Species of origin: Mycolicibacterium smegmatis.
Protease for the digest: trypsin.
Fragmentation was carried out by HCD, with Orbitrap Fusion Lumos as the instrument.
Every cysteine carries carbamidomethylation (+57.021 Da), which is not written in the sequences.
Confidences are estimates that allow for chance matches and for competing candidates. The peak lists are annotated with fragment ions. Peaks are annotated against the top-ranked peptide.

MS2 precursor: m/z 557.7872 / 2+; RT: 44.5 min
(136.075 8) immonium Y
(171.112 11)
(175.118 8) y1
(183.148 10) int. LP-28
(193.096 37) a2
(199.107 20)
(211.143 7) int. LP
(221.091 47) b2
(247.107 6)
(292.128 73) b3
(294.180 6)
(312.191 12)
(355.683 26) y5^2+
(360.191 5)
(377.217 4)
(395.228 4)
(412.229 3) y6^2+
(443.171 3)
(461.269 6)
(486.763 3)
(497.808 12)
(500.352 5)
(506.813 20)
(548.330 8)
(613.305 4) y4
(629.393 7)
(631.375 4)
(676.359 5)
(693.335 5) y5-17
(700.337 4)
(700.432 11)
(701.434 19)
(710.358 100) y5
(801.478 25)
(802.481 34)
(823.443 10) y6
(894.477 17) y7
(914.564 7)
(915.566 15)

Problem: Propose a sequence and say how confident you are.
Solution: GYALPFQYR (secure, 99%)
Another precursor seems to contribute: TPLTAEVLLR/2 at m/z 556.84, with b2 (199.107); b3 (312.191); y4 (500.352); y5 (629.393); y6 (700.432); y7 (801.478); y8 (914.564)